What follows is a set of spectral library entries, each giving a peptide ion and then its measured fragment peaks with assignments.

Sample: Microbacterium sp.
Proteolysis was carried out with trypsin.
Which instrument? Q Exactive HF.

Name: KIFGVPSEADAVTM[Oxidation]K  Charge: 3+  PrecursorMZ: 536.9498
872.500[114]
864.423[87]
861.461[715]
858.474[263] = b8
751.364[224] = y7
730.418[439]
729.433[67] = b7
711.419[115] = b7-H2O
687.365[101] = y7-CH4SO
680.330[375] = y6
659.386[521]
616.331[271] = y6-CH4SO
573.341[321]
565.300[290] = y5
545.343[999] = b5
517.349[307] = a5
501.301[101] = y5-CH4SO
500.198[196] = int PSEAD
494.265[243] = y4
460.282[79]
430.264[76] = y4-CH4SO
395.195[622] = y3
389.256[79] = b3
369.143[89]
331.197[250] = y3-CH4SO
318.185[71]
314.134[225] = int PSE
299.061[112]
298.104[65]
296.123[96] = int PSE-H2O
294.147[294] = y2
258.109[90] = int ADA
254.150[70] = int GVP
249.090[65]
235.144[171]
235.117[74]
233.132[273]
230.149[67] = y2-CH4SO
214.052[65]
213.160[588]
203.084[68]
201.122[105]
199.070[66]
197.165[66]
187.071[292]
185.165[977]
185.092[232]
183.149[231]
183.113[97]
175.119[302]
173.128[196]
173.092[208]
169.134[279]
167.081[279]
159.076[216]
157.097[191]
155.081[104]
147.113[262] = y1
145.097[73]
143.118[94]
136.076[250]
130.087[75] = y1-NH3
129.102[941] = y1-H2O
120.081[219] = Imm-F
Certainty: confident, 99%

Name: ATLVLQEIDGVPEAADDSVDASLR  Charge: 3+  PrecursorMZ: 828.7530
1345.614[481] = y13
1248.579[102] = y12
1121.542[95]
1120.513[228]
1119.530[512] = y11
1048.487[372] = y10
977.447[607] = y9
903.449[76]
862.429[387] = y8
832.423[86]
761.367[86]
755.425[106] = b7
747.396[338] = y7
660.359[83] = y6
599.228[90] = int PEAADD
561.301[282] = y5
484.202[123] = int PEAAD
446.271[535] = y4
385.247[137] = b4
375.235[140] = y3
371.192[120] = int LQE
369.178[121] = int DGVP
298.140[698] = int PEA
286.177[238] = b3
268.166[276] = b3-H2O
258.108[75] = int QE
242.149[92] = int LQ
227.103[999] = int PE
213.159[83] = int LV
203.084[91]
199.107[633] = int PE-CO
185.166[95] = int LV-CO
175.119[371] = y1
Certainty: confident, 99%

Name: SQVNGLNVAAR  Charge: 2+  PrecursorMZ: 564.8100
913.522[460] = y9
896.496[54] = y9-NH3
814.453[525] = y8
797.428[67] = y8-NH3
700.411[224] = y7
643.390[55] = y6
530.305[148] = y5
513.279[14] = y5-NH3
416.261[54] = y4
339.204[12]
317.194[89] = y3
315.168[79] = b3
300.167[11] = y3-NH3
298.141[10] = b3-NH3
285.155[15] = int NGL
270.145[29]
246.156[50] = y2
228.134[11] = int QV
216.098[999] = b2
214.118[27] = int VN
200.139[28] = int QV-CO
199.071[104] = b2-NH3
198.088[39] = b2-H2O
188.103[40] = a2
181.061[197]
175.119[126] = y1
173.092[31]
171.076[24]
164.034[32]
158.092[11] = y1-NH3
145.097[39]
129.102[11]
105.066[517]
101.071[26] = Imm-Q
86.097[33] = Imm-L/I
84.045[11] = Imm-Q-NH3
Certainty: confident, 99%